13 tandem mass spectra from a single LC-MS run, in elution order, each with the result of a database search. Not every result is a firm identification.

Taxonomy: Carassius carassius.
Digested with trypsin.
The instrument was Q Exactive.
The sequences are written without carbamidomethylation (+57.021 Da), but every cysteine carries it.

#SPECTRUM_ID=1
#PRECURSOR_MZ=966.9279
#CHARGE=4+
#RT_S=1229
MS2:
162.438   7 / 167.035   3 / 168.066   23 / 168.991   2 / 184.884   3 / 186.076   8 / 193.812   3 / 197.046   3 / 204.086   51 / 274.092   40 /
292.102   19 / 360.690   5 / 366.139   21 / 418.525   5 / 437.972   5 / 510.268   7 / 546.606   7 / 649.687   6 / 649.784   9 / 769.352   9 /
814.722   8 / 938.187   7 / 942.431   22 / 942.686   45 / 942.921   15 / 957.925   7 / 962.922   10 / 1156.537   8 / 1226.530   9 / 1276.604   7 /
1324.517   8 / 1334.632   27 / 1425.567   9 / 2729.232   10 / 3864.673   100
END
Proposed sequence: unassigned
Neutral mass: 3863.682 Da

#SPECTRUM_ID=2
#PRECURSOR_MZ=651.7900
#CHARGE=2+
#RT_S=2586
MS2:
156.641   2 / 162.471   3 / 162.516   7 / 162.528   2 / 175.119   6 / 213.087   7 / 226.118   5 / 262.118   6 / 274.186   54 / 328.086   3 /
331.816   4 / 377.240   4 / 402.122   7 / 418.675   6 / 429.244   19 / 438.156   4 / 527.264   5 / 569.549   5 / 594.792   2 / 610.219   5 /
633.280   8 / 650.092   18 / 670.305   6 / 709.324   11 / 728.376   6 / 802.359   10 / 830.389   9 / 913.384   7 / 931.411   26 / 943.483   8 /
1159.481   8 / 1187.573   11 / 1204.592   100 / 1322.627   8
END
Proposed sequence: none found
Neutral mass: 1301.565 Da

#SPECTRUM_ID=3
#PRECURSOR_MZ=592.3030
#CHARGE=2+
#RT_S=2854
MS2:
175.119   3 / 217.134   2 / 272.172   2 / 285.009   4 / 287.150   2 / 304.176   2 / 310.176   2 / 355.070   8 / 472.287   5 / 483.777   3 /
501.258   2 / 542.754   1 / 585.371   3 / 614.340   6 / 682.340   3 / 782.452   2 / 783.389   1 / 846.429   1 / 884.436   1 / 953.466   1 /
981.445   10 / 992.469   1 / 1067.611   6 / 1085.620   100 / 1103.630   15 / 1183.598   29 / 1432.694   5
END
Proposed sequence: FRQS[Phospho]LPLSR
Est. probability: 0.90
Modifications: phosphorylation on S4; Neutral mass: 1182.591 Da
Peak annotations:
1183.598: precursor
614.340: b5-H3PO4
472.287: y4
175.119: y1
585.371: y5
501.258: b4-H3PO4
782.452: y7-H3PO4
287.150: b2-NH3
304.176: b2
992.469: b8-NH3

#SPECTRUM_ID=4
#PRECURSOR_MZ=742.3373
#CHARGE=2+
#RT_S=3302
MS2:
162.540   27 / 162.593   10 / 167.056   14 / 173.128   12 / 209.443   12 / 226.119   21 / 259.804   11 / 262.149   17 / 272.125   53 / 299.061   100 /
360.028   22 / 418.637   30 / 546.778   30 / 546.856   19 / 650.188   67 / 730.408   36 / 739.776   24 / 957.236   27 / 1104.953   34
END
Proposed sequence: EAALS[Phospho]DSPSSVVNK
Est. probability: 0.40
Other possibilities: EAALSDS[Phospho]PSSVVNK 0.20
Localization is not certain.
Neutral mass: 1482.660 Da
Peak annotations (best match):
272.125: b3
730.408: y7

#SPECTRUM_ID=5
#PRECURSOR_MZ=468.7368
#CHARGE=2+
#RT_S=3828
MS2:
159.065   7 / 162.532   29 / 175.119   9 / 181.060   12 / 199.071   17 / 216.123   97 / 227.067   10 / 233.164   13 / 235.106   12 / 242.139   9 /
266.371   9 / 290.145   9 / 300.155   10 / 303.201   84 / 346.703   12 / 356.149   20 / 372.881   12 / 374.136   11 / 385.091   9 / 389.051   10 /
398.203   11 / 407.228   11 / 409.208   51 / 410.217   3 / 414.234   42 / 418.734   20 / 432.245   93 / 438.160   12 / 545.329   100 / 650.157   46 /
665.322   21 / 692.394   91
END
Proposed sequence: EDFLEGVK
Est. probability: 0.90
Modifications: none; Neutral mass: 935.459 Da
Peak annotations:
545.329: y5
432.245: y4
692.394: y6
303.201: y3
414.234: y4-H2O
346.703: y6++
374.136: b3-H2O
300.155: LEG internal
227.067: b2-H2O

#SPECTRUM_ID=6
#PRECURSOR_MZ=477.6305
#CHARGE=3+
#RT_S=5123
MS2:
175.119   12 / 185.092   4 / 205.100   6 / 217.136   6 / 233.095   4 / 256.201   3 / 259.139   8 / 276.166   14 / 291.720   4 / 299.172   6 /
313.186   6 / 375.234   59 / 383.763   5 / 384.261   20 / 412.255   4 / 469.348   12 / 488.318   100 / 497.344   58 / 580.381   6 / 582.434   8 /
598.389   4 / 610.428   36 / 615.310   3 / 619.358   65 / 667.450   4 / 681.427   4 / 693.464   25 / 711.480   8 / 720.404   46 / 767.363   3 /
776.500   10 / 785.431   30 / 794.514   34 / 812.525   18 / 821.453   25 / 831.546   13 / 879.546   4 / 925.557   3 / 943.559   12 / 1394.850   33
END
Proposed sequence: unknown
Neutral mass: 1429.870 Da

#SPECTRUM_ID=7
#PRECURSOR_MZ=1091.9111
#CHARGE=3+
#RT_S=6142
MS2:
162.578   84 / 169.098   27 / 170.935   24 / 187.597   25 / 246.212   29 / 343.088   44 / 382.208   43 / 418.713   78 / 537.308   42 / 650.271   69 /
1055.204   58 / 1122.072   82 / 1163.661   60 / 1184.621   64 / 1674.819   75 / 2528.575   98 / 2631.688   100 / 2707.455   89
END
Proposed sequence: unknown
Neutral mass: 3272.711 Da

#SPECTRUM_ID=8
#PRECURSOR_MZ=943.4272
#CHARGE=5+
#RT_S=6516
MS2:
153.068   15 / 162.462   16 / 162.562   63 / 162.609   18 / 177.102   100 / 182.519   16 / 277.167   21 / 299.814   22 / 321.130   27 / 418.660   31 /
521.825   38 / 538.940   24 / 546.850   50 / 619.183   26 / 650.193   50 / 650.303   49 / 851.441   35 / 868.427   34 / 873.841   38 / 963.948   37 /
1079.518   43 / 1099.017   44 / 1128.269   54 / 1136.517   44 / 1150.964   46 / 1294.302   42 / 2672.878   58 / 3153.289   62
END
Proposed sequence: no peptide assigned
Neutral mass: 4712.100 Da

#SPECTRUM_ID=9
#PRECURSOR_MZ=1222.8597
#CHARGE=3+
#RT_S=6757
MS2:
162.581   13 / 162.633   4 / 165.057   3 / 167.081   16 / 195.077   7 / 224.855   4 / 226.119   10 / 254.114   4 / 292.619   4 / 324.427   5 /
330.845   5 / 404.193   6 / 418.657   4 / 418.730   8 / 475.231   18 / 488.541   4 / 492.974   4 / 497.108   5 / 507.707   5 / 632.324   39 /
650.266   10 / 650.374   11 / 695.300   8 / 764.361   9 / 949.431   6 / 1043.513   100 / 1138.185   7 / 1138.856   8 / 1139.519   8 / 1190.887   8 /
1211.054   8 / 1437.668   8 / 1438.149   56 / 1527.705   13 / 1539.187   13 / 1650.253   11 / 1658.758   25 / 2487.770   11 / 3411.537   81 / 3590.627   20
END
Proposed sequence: SS[Phospho]PPAASDPWGNSAGFSEDKAPSANDPWGAPSETAK
Est. probability: 0.30
Other possibilities: S[Phospho]SPPAASDPWGNSAGFSEDKAPSANDPWGAPSETAK 0.15; SSPPAAS[Phospho]DPWGNSAGFSEDKAPSANDPWGAPSETAK 0.10
Localization is not certain.
Neutral mass: 3665.557 Da
Peak annotations (best match):
1043.513: y10
632.324: y6
1527.705: y15
226.119: GAP internal
764.361: y15++
695.300: b8-H3PO4
1138.185: y34+++
254.114: b3-H3PO4

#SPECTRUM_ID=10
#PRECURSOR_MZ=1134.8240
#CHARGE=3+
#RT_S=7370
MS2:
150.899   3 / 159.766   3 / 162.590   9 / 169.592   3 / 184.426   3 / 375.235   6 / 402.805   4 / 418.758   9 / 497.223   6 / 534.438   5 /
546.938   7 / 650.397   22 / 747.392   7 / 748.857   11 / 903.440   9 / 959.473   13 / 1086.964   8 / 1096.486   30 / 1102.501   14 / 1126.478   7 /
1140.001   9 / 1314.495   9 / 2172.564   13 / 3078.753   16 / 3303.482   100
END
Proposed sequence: unassigned
Neutral mass: 3401.450 Da

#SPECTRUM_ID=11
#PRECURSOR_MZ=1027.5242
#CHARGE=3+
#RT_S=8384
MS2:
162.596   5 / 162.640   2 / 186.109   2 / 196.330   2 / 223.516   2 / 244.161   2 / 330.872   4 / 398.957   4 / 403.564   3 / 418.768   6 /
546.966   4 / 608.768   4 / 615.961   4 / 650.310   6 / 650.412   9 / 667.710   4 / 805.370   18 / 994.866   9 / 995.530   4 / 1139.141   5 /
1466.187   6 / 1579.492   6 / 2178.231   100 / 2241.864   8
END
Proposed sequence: no confident match
Neutral mass: 3079.551 Da

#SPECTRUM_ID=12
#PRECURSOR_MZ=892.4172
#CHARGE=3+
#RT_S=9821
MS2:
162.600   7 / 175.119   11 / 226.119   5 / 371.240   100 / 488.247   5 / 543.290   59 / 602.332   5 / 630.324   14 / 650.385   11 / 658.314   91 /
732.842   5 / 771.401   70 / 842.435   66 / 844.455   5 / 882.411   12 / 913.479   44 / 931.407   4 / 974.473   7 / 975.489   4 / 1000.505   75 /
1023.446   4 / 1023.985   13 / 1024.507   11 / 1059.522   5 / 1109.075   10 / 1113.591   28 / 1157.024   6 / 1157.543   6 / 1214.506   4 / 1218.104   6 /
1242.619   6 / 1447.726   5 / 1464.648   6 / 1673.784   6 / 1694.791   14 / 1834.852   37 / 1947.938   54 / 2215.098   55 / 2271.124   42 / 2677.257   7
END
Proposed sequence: unknown
Neutral mass: 2674.230 Da

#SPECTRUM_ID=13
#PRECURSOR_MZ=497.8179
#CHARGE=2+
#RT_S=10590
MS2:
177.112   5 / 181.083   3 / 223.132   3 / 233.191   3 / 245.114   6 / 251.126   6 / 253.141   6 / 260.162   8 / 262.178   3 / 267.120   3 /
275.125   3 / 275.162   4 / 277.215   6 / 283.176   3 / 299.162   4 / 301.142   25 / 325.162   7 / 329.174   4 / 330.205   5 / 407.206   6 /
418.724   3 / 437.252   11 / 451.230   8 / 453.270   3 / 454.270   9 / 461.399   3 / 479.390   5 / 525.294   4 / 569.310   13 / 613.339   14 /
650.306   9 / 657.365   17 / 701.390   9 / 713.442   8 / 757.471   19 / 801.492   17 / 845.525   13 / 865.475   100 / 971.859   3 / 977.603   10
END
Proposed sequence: unidentified
Neutral mass: 993.621 Da